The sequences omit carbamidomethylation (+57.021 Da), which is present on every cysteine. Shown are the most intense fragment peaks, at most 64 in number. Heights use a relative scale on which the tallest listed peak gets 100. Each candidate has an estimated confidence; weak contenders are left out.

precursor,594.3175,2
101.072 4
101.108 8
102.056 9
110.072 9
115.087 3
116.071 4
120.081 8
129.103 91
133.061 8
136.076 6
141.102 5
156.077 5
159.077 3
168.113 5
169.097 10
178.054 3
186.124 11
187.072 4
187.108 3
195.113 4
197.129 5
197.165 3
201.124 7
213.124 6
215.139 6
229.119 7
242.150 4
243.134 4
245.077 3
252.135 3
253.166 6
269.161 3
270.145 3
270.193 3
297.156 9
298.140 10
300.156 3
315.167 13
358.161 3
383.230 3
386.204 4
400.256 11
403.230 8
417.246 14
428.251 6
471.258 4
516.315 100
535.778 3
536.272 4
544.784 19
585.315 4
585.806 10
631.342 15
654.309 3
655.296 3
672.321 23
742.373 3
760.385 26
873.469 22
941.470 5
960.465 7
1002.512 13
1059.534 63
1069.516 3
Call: KGEIEDIREV
Conf.: 0.99
Modified residues: none | Molecular formula: C50H86N14O19 | Monoisotopic mass: 1186.6194 Da | Precursor mass error: +0.9 ppm | Backbone bonds with an ion: 9 of 9 | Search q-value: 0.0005 | Peptide ends: one end was not made by the enzyme
Ion assignments: 516.315 (y4); 1059.534 (y9); 760.385 (y6); 672.321 (b6); 873.469 (y7); 631.342 (y5); 315.167 (b3); 1002.512 (y8); 186.124 (b2); 400.256 (a4); 169.097 (b2-NH3); 298.140 (b3-NH3); 585.806 (precursor-NH3 2+); 297.156 (b3-H2O); 102.056 (imm E); 101.108 (a1); 403.230 (y3); 229.119 (y2-H2O); 428.251 (b4); 215.139 (int EI-CO); 168.113 (b2-H2O); 585.315 (precursor-H2O 2+); 386.204 (y3-NH3); 243.134 (int EI); 187.072 (int GE); 471.258 (b8 2+); 270.193 (int IR); 535.778 (b9 2+); 358.161 (int IED); 300.156 (int GEI); 655.296 (b6-NH3); 742.373 (y6-H2O); 654.309 (b6-H2O); 245.077 (int ED); 270.145 (b5-H2O 2+); 159.077 (int GE-CO)

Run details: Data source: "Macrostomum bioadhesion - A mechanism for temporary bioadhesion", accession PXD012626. This sample is of Macrostomum lignano origin. Sample conditions: strain: DV1; material: tail tissue; extract: deglycosylated. Proteins were proteolysed with Lys-N. Instrument: Q Exactive, HCD.